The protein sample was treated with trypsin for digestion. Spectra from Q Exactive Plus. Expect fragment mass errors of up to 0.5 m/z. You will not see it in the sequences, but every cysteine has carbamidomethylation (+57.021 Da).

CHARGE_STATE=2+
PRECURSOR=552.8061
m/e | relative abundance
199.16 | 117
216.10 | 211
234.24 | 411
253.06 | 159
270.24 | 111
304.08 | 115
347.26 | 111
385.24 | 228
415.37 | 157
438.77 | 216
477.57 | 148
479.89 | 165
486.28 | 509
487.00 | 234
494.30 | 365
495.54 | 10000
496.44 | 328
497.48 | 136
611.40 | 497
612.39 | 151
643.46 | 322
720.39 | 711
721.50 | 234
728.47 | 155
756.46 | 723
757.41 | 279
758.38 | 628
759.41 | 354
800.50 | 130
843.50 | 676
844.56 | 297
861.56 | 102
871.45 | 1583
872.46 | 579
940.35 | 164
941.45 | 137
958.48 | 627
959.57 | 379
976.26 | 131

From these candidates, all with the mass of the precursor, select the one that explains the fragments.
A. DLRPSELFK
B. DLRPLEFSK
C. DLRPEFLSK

Choose C, DLRPEFLSK.

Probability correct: 0.99
What each peak is: 216.10: y2-H2O, 234.24: y2, 347.26: y3, 385.24: b3, 438.77: y7++, 486.28: y8-H2O++, 494.30: y4, 495.54: y8++, 611.40: b5, 612.39: b5 isotope, 720.39: y6, 721.50: y6 isotope, 758.38: b6, 759.41: b6 isotope, 843.50: a7, 871.45: b7, 872.46: b7 isotope, 958.48: b8, 959.57: b8 isotope